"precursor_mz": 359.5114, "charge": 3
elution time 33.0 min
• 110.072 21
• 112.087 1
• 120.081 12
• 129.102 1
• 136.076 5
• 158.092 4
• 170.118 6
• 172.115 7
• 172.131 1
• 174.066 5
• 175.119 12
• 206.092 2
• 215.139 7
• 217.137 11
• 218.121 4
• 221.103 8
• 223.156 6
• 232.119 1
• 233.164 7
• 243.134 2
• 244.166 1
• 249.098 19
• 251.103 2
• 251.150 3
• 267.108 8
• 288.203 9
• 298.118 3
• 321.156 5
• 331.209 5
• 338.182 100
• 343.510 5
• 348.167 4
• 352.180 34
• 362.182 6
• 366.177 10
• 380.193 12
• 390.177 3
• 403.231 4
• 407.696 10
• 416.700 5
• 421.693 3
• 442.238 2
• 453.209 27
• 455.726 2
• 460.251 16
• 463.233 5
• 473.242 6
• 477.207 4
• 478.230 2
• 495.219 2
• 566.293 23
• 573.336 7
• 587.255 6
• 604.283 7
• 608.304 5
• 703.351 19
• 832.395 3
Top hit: MLQ(deam)HIDYR 0.99
Precursor error: +0.3 ppm; Share of listed intensity explained: 66%; Bond coverage: 7 of 7; Observed mass: 1075.512 Da; Order taken from the database: none
Interpreted peaks:
- y2, 338.182
- y5^2, 352.180
- y3, 453.209
- y4, 566.293
- imm. H, 110.072
- y5, 703.351
- y1, 175.119
- internal LQ(deam)H, 380.193
- a2, 217.137
- internal HID, 366.177
- y6-H2O^2, 407.696
- internal Q(deam)H, 267.108
- internal LQ(deam)-CO, 215.139
- y7^2, 473.242
- internal HI-CO, 223.156
- y2-NH3, 321.156
- imm. Y, 136.076
- y6^2, 416.700
- y1-NH3, 158.092
- internal HI, 251.150
- y6, 832.395
- internal LQ(deam), 243.134
- internal Q(deam)HID, 495.219
- imm. R-NH3, 112.087

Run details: Sample from Homo sapiens. Digestion protease: trypsin. For these spectra the fragmentation method was HCD.